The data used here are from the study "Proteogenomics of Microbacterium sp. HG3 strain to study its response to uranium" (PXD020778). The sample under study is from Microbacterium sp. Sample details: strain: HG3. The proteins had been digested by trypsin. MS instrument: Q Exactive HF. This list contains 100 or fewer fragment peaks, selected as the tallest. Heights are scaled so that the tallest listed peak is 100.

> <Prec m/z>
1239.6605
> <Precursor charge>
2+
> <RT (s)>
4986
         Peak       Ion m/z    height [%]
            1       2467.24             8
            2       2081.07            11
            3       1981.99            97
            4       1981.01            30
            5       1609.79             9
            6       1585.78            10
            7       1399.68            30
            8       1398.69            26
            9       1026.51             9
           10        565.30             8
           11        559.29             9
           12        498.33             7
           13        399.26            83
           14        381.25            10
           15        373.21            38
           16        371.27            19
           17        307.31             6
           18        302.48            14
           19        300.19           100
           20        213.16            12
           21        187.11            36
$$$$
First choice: SVLVVPLGESVPDEQKEIWPEK (90%)
Modified residues: none
Intensity explained: 70%
Cleavages seen: 7 of 21
Measured neutral mass: 2477.306 Da
Order taken from the database: S1-V2, P6-V11, P12-I18, P20-K22
Assignments:
  300.19 b3
  399.26 b4
  373.21 y3
  187.11 b2
  1399.68 y11 M+1
  1981.01 y17
  1398.69 y11
  371.27 a4
  213.16 internal VL
  381.25 b4-H2O
  559.29 y4
  498.33 b5